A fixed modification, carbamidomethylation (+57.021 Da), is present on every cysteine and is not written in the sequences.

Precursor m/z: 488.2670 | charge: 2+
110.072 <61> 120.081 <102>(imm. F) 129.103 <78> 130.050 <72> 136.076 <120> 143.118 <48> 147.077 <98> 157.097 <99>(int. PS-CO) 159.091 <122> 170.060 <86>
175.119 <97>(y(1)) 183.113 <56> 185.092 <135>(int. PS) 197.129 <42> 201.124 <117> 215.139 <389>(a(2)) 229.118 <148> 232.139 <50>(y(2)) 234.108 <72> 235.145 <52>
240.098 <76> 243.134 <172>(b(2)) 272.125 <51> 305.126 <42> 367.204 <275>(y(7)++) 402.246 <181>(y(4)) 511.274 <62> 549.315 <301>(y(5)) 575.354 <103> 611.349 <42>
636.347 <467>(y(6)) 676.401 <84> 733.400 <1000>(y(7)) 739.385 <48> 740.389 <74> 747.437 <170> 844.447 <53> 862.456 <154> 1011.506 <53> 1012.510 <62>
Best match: IEPSFGIGR
Certainty: 95%
Next best: IEPSFGLGR (5%)
Calculated mass: 974.5185 Da | Precursor mass error: +0.9 ppm | Explained intensity: 59% | Backbone bonds with an ion: 6 of 8 | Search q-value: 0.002 | Precursor neutral mass: 974.519 Da | Peptide ends: one end was not made by the enzyme | Residues whose order the peaks leave open: I1-E2, G6-I7

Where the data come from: The sample originates from Saccharomyces cerevisiae. Sample details: material: affinity-purified protein complexes from cell lysate; medium: YPD rich medium; time: grown to OD600 1.0; extract: anti-FLAG or IgG bead affinity purification, on-bead trypsin digest. Digestion of the proteins employed trypsin. Which instrument and fragmentation? Q Exactive HF and HCD.